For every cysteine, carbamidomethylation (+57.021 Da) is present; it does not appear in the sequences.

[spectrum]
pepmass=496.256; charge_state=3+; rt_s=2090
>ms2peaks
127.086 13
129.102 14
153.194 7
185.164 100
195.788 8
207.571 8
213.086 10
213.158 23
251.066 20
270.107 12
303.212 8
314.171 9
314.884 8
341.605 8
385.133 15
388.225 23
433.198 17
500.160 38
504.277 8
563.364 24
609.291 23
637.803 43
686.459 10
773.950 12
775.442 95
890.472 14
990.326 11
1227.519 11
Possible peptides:
1) VIGPDDDPDFLRK - very high
PTMs: none | Monoisotopic mass: 1485.7464 Da | Explained intensity: 68% | Backbone bonds with an ion: 6 of 12 | Stretches of unproven order: V1-I2, P4-D6, P8-D9, F10-L11, R12-K13
Fragment assignments:
303.212 → y2
563.364 → y4
775.442 → y6
388.225 → y6++
890.472 → y7
609.291 → y10++
637.803 → y11++
213.158 → b2
129.102 → y1-H2O
185.164 → a2
213.086 → PD internal
270.107 → GPD internal
385.133 → GPDD internal

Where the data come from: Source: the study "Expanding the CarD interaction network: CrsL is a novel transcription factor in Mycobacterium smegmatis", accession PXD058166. Source organism: Mycolicibacterium smegmatis. Peptides were generated by digestion with trypsin. Instrument: Orbitrap Fusion Lumos (fragmentation by HCD).